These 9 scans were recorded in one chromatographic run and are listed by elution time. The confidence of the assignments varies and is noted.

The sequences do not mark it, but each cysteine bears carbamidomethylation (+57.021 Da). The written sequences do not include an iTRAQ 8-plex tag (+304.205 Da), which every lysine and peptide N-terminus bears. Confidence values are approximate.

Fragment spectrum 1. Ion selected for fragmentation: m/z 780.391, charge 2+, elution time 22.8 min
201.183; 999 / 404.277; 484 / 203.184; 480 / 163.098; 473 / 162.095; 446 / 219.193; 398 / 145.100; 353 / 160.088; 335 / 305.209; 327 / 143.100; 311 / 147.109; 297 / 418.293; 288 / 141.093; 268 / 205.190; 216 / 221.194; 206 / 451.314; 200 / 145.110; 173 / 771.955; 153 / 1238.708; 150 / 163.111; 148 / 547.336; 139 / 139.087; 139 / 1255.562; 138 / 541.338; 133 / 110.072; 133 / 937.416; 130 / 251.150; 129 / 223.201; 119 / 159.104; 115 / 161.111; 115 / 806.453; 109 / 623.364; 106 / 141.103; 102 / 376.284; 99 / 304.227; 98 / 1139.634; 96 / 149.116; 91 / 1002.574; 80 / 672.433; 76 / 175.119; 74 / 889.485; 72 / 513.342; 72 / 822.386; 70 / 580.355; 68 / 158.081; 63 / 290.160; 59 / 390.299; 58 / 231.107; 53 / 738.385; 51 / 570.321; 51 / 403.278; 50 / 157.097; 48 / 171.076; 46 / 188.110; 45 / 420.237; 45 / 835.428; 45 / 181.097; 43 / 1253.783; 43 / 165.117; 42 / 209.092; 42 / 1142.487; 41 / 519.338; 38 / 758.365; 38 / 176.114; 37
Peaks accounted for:
ion	m/z
whole tag	305.209
a1	390.299
b1	418.293
a2	519.338
b2	547.336
y3	623.364
y4	738.385
b4	822.386
b5	937.416
y7	1142.487
Suggested sequence: IECDDKGD [tentative, 50%]

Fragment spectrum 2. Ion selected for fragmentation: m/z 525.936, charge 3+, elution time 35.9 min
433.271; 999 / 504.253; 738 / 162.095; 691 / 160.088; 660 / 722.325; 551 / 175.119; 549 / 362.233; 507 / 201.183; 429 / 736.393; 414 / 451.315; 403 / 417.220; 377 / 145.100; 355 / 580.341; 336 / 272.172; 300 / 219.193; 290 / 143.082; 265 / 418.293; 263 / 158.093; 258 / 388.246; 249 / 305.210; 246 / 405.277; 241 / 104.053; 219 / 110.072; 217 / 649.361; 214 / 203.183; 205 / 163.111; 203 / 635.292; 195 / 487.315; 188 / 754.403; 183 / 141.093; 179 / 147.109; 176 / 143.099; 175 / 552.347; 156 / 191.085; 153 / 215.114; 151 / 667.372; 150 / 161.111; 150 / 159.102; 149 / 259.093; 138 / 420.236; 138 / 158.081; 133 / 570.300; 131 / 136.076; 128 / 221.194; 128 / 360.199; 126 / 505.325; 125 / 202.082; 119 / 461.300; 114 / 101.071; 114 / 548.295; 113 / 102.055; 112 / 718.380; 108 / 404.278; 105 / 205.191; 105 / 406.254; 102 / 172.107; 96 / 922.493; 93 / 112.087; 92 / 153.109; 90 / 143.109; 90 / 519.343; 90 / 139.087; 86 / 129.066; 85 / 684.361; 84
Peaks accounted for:
ion	m/z
GA-CO internal	101.071
M immonium	104.053
R-NH3 immonium	112.087
GA internal	129.066
y1-NH3	158.093
y1	175.119
SGG internal	202.082
y2-NH3	215.114
whole tag	305.210
y4	360.199
b1	362.233
a2	405.277
y5	417.220
b2	433.271
y6	504.253
a3	552.347
b3	580.341
y7	635.292
b4-H2O	649.361
b4	667.372
y8	722.325
b5-H2O	736.393
b5	754.403
b7-H2O	922.493
Suggested sequence: GAFSSVSMSGGAGR via the M+1 peak [firm, 99%]
Modifications: only the fixed ones
Calculated mass: 1573.7825 Da
Intensity explained: 47%
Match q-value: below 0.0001
From protein: Keratin, type II cytoskeletal 4 (KRT4, P19013)
Stretches of unproven order: G11-G13

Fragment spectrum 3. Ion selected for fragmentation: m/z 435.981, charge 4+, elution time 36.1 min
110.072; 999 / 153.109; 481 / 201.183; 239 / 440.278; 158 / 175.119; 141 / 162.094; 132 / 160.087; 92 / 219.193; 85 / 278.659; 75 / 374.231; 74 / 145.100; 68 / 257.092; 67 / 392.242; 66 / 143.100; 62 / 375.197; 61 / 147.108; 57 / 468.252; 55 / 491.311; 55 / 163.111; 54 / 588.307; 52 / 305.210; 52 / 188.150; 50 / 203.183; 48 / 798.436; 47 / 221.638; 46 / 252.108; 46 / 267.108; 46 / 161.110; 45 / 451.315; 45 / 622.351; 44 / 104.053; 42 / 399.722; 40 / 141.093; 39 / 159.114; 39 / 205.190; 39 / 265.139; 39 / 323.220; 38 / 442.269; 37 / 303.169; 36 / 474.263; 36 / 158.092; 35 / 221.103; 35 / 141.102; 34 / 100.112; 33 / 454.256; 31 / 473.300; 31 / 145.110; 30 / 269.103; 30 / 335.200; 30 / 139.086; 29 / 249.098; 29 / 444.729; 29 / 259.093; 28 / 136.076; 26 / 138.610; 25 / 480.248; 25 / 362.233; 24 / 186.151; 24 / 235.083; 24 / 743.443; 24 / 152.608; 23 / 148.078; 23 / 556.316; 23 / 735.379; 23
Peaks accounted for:
ion	m/z
H immonium	110.072
y1-NH3	158.092
y1	175.119
b1^2+	221.638
b2^2+	278.659
whole tag	305.210
b3^2+	335.200
y3	375.197
b4^2+	399.722
b1	442.269
b5^2+	468.252
y4	474.263
b2	556.316
y5	588.307
y6	735.379
b4	798.436
Suggested sequence: HNLEHAFNVAER [firm, 99%]
Modifications: only the fixed ones
Calculated mass: 1739.9010 Da
Intensity explained: 38%
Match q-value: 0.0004
From protein: Spectrin beta chain, erythrocytic (SPTB, P11277)
Stretches of unproven order: A10-E11

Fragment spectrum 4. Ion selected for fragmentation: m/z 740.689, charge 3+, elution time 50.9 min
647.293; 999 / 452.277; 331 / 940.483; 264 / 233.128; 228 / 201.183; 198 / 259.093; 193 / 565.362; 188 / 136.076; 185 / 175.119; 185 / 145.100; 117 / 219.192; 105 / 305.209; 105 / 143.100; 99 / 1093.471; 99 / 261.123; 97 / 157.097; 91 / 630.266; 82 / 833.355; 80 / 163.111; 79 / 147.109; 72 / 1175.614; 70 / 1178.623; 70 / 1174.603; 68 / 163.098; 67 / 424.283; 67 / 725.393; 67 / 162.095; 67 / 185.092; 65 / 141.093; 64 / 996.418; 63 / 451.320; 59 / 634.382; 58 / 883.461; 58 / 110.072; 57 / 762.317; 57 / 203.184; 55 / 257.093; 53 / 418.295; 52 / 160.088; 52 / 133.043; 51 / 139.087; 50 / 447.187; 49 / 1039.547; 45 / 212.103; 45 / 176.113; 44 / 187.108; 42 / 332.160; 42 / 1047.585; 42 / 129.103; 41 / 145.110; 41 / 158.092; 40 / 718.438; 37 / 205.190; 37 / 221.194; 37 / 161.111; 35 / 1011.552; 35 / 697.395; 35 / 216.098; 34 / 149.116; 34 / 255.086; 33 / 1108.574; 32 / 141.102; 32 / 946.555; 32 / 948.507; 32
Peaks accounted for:
ion	m/z
GV-CO internal	129.103
C(cam) immonium	133.043
Y immonium	136.076
GV internal	157.097
y1-NH3	158.092
y1	175.119
SP internal	185.092
VS internal	187.108
PN internal	212.103
NT internal	216.098
PY-CO internal	233.128
PY internal	261.123
whole tag	305.209
PYA internal	332.160
a1	424.283
PYAD internal	447.187
b1	452.277
b2	565.362
y5-NH3	630.266
y5	647.293
a3	697.395
b3	725.393
y6	762.317
y7	833.355
b5	883.461
b6	940.483
y8	996.418
a7	1011.552
b7	1039.547
y9	1093.471
b8-H2O	1108.574
Suggested sequence: FLCTGGVSPYADPNTCR via the M+1 peak [firm, 99%]
Modifications: only the fixed ones
Calculated mass: 2218.0454 Da
Intensity explained: 64%
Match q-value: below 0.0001
From protein: Complement factor B (CFB, P00751)
Stretches of unproven order: T4-G5, P13-C16

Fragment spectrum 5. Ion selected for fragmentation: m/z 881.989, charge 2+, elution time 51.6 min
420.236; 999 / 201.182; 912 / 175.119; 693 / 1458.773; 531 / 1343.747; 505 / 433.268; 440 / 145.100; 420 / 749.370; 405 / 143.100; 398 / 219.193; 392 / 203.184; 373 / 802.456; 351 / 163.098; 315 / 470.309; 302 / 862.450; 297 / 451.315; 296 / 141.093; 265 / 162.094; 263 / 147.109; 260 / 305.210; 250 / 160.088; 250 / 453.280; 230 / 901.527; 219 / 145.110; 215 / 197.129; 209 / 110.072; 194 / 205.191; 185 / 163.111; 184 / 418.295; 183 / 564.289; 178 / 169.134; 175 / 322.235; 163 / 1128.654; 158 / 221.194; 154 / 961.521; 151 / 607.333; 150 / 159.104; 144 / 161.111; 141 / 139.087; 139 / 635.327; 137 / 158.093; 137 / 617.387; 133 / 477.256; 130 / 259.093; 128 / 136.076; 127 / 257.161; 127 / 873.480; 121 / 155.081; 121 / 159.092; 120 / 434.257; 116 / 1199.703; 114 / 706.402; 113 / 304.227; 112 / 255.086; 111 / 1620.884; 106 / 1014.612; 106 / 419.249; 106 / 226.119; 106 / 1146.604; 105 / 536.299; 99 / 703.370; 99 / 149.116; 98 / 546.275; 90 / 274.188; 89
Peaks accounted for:
ion	m/z
y1-NH3	158.093
y1	175.119
y2-NH3	257.161
y2	274.188
b1	420.236
y4-NH3	453.280
y4	470.309
b2	477.256
a3	536.299
b3-H2O	546.275
b3	564.289
a4	607.333
y5	617.387
b4	635.327
b5	749.370
y7	802.456
b6	862.450
prec-NH3^2+	873.480
y8	901.527
b7	961.521
y9	1014.612
y10	1128.654
b9	1146.604
y11	1199.703
y13	1343.747
Suggested sequence: DGSANLVGQFPVVR [firm, 99%]
Modifications: only the fixed ones
Calculated mass: 1761.9680 Da
Intensity explained: 40%
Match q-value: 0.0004
From protein: Collagen alpha-3(VI) chain (COL6A3, P12111)
Stretches of unproven order: G8-Q9, P11-V12

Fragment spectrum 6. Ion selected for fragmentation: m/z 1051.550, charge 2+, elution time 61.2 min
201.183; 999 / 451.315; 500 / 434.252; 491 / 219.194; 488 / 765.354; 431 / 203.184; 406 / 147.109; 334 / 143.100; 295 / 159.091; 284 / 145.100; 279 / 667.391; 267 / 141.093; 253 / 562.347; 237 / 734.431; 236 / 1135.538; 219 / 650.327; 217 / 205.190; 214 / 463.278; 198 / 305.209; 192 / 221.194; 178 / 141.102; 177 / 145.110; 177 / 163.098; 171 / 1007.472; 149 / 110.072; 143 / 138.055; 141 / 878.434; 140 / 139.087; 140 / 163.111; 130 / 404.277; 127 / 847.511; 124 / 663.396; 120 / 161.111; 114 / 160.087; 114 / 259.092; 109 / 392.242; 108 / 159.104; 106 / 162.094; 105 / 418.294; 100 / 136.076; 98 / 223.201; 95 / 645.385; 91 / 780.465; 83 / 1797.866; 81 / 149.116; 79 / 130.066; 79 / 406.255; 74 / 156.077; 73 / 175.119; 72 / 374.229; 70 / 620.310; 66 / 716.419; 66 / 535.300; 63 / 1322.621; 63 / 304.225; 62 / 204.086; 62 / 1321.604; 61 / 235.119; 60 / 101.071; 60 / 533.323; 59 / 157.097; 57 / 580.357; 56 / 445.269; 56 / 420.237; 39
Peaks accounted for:
ion	m/z
Q immonium	101.071
W immonium	159.091
whole tag	305.209
a1	406.255
b1	434.252
y1	451.315
b2	535.300
y2-H2O	562.347
y2	580.357
b3	650.327
y3	667.391
b4	765.354
y4	780.465
b5	878.434
b6	1007.472
b7	1135.538
b8	1321.604
Suggested sequence: ETDDLEQWISEK via the M+1 peak [firm, 99%]
Modifications: only the fixed ones
Calculated mass: 2100.0836 Da
Intensity explained: 32%
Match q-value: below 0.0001
From protein: Spectrin beta chain, erythrocytic (SPTB, P11277)
Stretches of unproven order: none

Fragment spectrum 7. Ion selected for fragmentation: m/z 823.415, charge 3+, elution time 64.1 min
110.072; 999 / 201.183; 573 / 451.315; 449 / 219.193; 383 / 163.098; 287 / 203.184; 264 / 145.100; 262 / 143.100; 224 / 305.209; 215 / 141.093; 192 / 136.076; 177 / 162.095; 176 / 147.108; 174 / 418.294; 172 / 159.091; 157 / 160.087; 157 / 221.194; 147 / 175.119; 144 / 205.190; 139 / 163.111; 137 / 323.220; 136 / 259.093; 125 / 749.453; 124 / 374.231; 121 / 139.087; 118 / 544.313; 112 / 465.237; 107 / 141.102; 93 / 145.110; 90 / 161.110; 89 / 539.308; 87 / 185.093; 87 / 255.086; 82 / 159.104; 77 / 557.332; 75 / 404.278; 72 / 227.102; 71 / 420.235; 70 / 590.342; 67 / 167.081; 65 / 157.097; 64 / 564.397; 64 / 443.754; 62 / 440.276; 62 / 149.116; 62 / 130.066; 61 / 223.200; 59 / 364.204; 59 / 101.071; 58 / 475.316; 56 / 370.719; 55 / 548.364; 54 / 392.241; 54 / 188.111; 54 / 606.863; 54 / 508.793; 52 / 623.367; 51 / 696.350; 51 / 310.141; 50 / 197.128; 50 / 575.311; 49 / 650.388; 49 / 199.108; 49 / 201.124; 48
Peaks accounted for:
ion	m/z
H immonium	110.072
whole tag	305.209
b1	392.241
b5^2+	443.754
y1	451.315
b2	539.308
y3	623.367
b4	749.453
Suggested sequence: SFPLHFDEN(deam)SFFAGDK via the M+1 peak [speculative, 35%]; alternatively SFPLHFDENSFFAGDK via the M+2 peak [speculative, 10%]
The extra dalton could be deamidation or an isotope peak.

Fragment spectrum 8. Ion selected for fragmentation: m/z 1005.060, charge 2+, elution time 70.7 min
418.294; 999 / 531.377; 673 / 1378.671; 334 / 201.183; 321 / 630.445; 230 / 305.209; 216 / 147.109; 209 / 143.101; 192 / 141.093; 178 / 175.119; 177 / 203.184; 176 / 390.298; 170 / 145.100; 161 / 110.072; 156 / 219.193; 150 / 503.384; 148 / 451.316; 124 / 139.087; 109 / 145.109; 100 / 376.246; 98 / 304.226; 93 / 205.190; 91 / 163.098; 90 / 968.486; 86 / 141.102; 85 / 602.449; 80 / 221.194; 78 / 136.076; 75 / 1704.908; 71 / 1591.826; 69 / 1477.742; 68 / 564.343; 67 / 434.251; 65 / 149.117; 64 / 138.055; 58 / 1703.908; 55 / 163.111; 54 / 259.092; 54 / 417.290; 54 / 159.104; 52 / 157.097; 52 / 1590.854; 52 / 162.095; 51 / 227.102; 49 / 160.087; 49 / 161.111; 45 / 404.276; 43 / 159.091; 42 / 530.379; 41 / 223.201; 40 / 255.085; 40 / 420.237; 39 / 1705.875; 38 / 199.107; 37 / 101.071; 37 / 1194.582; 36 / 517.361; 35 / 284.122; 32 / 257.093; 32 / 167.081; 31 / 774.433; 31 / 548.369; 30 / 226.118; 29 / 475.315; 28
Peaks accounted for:
ion	m/z
Y immonium	136.076
y1	175.119
PE-CO internal	199.107
PE internal	227.102
PEG internal	284.122
a1	390.298
b1	418.294
a2	503.384
b2	531.377
y4	564.343
a3	602.449
b3	630.445
y8	968.486
y10	1194.582
y12	1378.671
y13	1477.742
Suggested sequence: LLVPSPEGMSEIYLR via the M+1 peak [firm, 99%]
Modifications: only the fixed ones
Calculated mass: 2007.1018 Da
Intensity explained: 45%
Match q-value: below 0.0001
From protein: Fermitin family homolog 3 (FERMT3, Q86UX7)
Stretches of unproven order: P4-S5, P6-E7, G8-E11, I12-L14

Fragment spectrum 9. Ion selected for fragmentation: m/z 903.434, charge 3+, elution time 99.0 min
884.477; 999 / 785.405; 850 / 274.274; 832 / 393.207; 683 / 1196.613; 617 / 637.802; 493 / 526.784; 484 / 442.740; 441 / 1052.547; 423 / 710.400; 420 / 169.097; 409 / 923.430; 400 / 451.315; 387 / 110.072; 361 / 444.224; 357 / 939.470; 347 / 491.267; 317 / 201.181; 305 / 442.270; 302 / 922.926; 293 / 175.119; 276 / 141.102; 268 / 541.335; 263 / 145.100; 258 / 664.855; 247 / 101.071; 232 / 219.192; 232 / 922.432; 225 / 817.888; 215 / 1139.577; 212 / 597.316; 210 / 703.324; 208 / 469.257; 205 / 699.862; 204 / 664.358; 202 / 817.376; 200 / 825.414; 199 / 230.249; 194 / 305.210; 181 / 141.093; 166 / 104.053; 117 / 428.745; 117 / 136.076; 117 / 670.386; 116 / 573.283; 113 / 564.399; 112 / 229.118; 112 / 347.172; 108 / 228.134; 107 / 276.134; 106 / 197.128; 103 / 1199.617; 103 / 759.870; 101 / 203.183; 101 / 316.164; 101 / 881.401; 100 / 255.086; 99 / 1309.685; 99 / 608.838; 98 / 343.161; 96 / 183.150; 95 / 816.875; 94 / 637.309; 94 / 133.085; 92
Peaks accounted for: none made
Suggested sequence: not identified

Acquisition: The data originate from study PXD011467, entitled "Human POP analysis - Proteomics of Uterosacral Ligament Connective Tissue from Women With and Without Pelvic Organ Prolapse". This one is from Homo sapiens. Sample conditions: material: uterosacral ligament connective tissue. Peptides were generated by digestion with trypsin. Instrument used: Q Exactive.